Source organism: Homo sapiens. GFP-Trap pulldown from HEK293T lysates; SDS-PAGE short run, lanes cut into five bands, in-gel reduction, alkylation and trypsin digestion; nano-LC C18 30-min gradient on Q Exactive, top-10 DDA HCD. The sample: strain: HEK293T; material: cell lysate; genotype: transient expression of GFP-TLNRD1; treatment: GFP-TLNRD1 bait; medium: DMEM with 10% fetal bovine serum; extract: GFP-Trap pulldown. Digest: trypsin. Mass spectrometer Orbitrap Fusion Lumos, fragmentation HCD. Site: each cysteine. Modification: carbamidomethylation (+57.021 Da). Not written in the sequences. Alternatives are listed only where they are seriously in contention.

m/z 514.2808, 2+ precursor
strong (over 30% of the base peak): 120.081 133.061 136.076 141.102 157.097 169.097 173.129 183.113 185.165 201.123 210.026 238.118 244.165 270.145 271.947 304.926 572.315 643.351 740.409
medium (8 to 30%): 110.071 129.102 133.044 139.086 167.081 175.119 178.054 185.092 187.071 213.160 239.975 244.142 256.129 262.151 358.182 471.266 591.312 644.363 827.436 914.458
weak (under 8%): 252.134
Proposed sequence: LSSPATLNS(-18.01)R (85%)
Modified residues: dehydration on S9
Molecular formula: C43H74N14O15
Mass error: +1.2 ppm
Bond coverage: 8 of 9
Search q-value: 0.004
Protein: Trypsin (P00761)
Location: 98-107
Protein's organism: Sus scrofa
Observed mass: 1026.547 Da
Order not fixed by the main ion series: L1-S2
Marked peaks:
173.129	a2
175.119	y1
183.113	b2-H2O
201.123	b2
238.118	int. SPA-H2O
244.142	y2
256.129	int. SPA
270.145	b3-H2O
358.182	y3
471.266	y4
572.315	y5
643.351	y6
740.409	y7
827.436	y8